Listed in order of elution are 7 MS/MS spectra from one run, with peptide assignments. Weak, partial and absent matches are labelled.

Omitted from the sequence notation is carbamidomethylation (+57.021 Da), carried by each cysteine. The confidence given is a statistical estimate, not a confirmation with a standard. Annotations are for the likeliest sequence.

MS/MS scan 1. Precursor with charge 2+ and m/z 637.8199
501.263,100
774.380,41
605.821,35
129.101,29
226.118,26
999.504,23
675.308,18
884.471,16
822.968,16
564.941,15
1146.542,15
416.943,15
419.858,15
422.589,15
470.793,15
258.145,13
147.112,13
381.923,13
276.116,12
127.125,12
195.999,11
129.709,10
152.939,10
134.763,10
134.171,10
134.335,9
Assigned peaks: 147.11 (y1 +K), 501.26 (y4 +PQE), 884.47 (y8), 1146.54 (y10 +M(+15.99)N(+0.98)), 675.31 (b6), 774.38 (b7 +V), 129.10 (y1-H2O), 258.15 (y2-H2O), 605.82 (parent-CH4SO++), 226.12 (PQ internal)
Leading candidate: KM(+15.99)N(+0.98)GQVVPQEK [0.98]
Modifications: oxidation on M2 and deamidation on N3
Matched intensity: 59%
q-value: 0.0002
Protein: Nitroreductase (Fjoh_4487, A5FBD8)
Stretches of unproven order: M2-N3, G4-V6, P8-E10

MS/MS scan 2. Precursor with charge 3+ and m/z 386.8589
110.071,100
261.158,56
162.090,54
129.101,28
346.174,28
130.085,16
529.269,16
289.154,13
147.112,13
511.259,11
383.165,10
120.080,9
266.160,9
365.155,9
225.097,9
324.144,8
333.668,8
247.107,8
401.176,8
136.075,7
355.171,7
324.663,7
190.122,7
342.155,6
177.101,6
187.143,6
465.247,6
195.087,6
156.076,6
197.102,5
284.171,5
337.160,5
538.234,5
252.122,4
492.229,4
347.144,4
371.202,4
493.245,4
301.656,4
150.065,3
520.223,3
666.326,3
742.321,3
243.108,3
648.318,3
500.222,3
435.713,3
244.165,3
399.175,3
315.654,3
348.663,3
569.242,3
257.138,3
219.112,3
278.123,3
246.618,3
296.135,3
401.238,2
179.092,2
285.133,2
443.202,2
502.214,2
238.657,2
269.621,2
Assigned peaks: 147.11 (y1 +K), 284.17 (y2 +H), 371.20 (y3 +S), 529.27 (y5 +GT), 666.33 (y6 +H), 333.67 (y6++), 435.71 (y8++ +GF), 289.15 (b2 +(+26.02)-VY), 346.17 (b3 +G), 493.25 (b4 +F), 315.65 (b5++ +H), 129.10 (y1-H2O), 130.09 (y1-NH3), 266.16 (y2-H2O), 177.10 (y3-H2O++), 511.26 (y5-H2O), 648.32 (y6-H2O), 324.66 (y6-H2O++), 261.16 (a2), 465.25 (a4), 195.09 (HG internal), 197.10 (SH-CO internal), 225.10 (SH internal), 257.14 (FH-CO internal), 278.12 (HGT-H2O internal), 285.13 (FH internal), 296.14 (HGT internal), 342.16 (GFH internal), 383.17 (HGTS internal), 399.18 (GFHG internal), 443.20 (FHGT internal), 110.07 (H immonium), 120.08 (F immonium), 136.08 (Y immonium)
Leading candidate: (+26.02)-VYGFHGTSHK [0.85]
Modifications: an acetaldehyde adduct on the N-terminus
Matched intensity: 70%
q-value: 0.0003
Protein: Acetate kinase (ackA, A5FE24)
Stretches of unproven order: V1-Y2, G6-T7

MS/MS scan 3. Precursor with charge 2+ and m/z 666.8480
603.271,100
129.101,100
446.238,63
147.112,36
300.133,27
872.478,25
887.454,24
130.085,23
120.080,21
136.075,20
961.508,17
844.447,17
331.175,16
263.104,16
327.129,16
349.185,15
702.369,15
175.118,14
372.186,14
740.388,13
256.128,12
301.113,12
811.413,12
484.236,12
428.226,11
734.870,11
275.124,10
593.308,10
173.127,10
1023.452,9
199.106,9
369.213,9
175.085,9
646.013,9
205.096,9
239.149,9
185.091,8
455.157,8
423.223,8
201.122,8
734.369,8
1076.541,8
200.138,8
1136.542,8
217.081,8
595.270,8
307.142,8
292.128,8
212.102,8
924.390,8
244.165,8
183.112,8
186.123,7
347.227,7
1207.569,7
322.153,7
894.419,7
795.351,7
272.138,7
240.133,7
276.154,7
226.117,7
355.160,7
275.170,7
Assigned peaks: 147.11 (y1 +K), 349.19 (y2 +W(+15.99)), 446.24 (y3 +P), 593.31 (y4 +F), 961.51 (y8), 1076.54 (y9 +D), 372.19 (b3 +KQD), 740.39 (b7), 887.45 (b8 +F), 129.10 (y1-H2O), 130.09 (y1-NH3), 331.18 (y2-H2O), 428.23 (y3-H2O), 239.15 (b2-H2O), 240.13 (b2-NH3), 355.16 (b3-NH3), 256.13 (PSA internal), 369.21 (PSAL internal), 120.08 (F immonium)
Leading candidate: KQDPSALFPW(+15.99)K [0.75]

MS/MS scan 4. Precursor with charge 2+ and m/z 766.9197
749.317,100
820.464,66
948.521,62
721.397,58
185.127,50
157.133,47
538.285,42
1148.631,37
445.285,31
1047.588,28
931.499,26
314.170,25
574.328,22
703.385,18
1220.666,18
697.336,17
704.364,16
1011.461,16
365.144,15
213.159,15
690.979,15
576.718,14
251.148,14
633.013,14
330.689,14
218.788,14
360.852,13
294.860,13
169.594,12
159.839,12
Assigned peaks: 445.29 (y3 +NR(+28.03)K), 574.33 (y4 +E), 721.40 (y5 +F), 820.46 (y6 +V), 948.52 (y7 +Q), 1047.59 (y8 +V), 1148.63 (y9 +T), 185.13 (b2 +AL), 314.17 (b3 +E), 703.39 (y5-H2O), 704.36 (y5-NH3), 931.50 (y7-NH3), 157.13 (a2)
Leading candidate: ALEATVQVFENR(+28.03)K [0.80] / ALEATVQVFENRK(+28.03) [0.10]
The doubt is over which residue is modified.
Protein: GTPase Der (der, A5FIR0)

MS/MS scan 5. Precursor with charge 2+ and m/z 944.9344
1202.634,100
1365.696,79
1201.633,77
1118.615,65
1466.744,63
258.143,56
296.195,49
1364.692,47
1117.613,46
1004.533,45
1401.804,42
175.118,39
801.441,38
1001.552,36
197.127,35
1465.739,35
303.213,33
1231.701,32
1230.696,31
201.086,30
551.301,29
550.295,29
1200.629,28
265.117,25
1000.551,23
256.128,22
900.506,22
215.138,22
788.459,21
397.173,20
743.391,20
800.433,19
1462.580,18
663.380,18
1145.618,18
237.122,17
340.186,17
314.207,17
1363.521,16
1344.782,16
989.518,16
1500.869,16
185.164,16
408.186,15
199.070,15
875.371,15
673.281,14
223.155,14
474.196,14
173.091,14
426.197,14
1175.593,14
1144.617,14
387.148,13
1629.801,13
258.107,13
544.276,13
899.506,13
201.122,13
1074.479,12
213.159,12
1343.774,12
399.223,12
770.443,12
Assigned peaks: 397.17 (y3 +M(+31.99)SK), 673.28 (y5 +FE), 875.37 (y7 +TT), 1363.52 (y11), 1462.58 (y12 +V), 215.14 (b2 +IT), 314.21 (b3 +V), 197.13 (b2-H2O), 296.20 (b3-H2O)
Leading candidate: ITVLVDDEETTFEM(+31.99)SK [0.40]

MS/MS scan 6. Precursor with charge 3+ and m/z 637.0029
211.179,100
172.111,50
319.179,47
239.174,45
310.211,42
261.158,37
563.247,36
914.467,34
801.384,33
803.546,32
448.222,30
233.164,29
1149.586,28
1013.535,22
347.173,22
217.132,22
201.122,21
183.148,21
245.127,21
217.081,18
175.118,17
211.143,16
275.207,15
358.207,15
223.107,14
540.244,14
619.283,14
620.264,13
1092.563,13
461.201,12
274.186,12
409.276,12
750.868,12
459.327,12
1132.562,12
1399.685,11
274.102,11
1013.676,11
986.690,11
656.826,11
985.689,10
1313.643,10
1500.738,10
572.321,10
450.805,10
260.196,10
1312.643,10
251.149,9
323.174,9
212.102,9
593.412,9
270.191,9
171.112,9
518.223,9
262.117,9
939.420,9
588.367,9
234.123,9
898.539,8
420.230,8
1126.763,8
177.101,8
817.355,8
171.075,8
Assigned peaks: 275.21 (y2 +KK), 459.33 (y4 +AI), 588.37 (y5 +E), 1092.56 (y9), 1149.59 (y10 +G), 1312.64 (y11 +Y), 656.83 (y11++), 1399.69 (y12 +S), 1500.74 (y13 +T), 750.87 (y13++), 239.17 (b2 +(+26.02)-VI), 310.21 (b3 +A), 409.28 (b4 +V), 1132.56 (y10-NH3), 211.18 (a2), 1313.64 (y11 isotope)
Leading candidate: (+26.02)-VIAVTSYGDNFQEAIKK [0.85]
Modifications: an acetaldehyde adduct on the N-terminus
Matched intensity: 30%
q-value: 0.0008
Protein: Phosphoribosylamine--glycine ligase (purD, A5FL49)
Stretches of unproven order: V1-I2, D9-Q12, A14-I15

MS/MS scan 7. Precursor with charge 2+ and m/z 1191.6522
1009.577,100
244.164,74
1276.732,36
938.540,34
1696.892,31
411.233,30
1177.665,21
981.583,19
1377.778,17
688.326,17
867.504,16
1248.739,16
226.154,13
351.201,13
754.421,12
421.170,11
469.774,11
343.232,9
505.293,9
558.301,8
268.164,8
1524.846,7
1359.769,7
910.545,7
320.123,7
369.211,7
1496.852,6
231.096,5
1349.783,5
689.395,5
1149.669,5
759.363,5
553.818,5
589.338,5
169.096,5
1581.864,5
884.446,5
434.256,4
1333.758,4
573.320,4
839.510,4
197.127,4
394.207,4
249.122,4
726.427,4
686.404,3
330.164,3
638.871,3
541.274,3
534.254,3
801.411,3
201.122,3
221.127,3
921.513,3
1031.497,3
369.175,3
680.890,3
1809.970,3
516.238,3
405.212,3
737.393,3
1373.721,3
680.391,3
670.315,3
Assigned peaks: 244.16 (y2 +PK), 343.23 (y3 +V), 573.32 (y5 +TE), 686.40 (y6 +I), 1373.72 (y13), 411.23 (b3 +(+26.02)-RLD), 558.30 (b4 +F), 754.42 (b6 +PV), 867.50 (b7 +L), 938.54 (b8 +A), 1009.58 (b9 +A), 1177.67 (b11 +PA), 589.34 (b11++), 1276.73 (b12 +V), 638.87 (b12++), 1377.78 (b13 +T), 689.40 (b13++), 1524.85 (b14 +F), 1581.86 (b15 +G), 1696.89 (b16 +D), 1809.97 (b17 +I), 226.15 (y2-H2O), 394.21 (b3-NH3), 541.27 (b4-NH3), 737.39 (b6-NH3), 921.51 (b8-NH3), 1359.77 (b13-H2O), 680.39 (b13-H2O++), 726.43 (a6), 839.51 (a7), 910.55 (a8), 981.58 (a9), 1149.67 (a11), 1248.74 (a12), 1349.78 (a13), 1496.85 (a14), 169.10 (AP internal), 197.13 (PV internal), 201.12 (VT internal), 221.13 (TF-CO internal), 231.10 (TE internal), 249.12 (TF internal), 268.16 (PAV internal), 320.12 (FGD internal), 330.16 (DIT internal), 369.21 (PAVT internal), 405.21 (VTFG internal), 421.17 (TFGD internal), 680.89 (b13-H2O++ isotope)
Leading candidate: (+26.02)-RLDFPVLAAPAVTFGDITEVPK [0.35]

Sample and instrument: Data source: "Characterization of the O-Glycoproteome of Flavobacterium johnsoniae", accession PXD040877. The sample analysed here came from Flavobacterium johnsoniae UW101. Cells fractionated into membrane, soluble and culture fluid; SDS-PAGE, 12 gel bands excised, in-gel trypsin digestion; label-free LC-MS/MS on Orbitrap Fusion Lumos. Sample conditions: strain: UW101; material: soluble fraction; extract: SDS-PAGE gel bands, trypsin digest. Enzyme used for proteolysis: trypsin. Spectrometer: Orbitrap Fusion Lumos.